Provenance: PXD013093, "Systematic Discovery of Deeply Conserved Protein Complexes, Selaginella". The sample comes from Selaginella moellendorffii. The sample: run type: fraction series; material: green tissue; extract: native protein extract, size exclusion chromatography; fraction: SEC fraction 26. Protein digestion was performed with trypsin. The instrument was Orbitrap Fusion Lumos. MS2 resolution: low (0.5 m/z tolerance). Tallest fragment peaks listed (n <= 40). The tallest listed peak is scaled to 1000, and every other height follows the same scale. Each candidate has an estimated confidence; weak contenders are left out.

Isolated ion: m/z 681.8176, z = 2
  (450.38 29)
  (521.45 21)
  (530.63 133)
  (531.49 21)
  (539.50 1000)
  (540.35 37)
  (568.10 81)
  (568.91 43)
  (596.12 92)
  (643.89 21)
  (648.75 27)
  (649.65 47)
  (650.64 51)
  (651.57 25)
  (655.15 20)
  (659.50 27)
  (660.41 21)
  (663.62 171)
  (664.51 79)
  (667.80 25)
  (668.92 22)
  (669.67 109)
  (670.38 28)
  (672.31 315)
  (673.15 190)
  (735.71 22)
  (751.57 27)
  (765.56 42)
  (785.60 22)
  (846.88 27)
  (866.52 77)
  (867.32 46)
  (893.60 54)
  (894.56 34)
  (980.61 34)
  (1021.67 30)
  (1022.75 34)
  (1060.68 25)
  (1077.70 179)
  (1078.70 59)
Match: GDIPNTDEAFQR
Chance of being right: 0.99
Modifications: none
Precursor mass error: -0.4 ppm
Backbone bonds with an ion: 7 of 11
Residues whose order the peaks leave open: G1-D2, D7-E8, F10-R12
Identified fragments:
mz,ion
450.38,y3 +FQR
521.45,y4 +A
765.56,y6 +DE
866.52,y7 +T
980.61,y8 +N
1077.70,y9 +P
539.50,y9++
596.12,y10++ +I
530.63,y9-H2O++
867.32,y7 iso1
1078.70,y9 iso1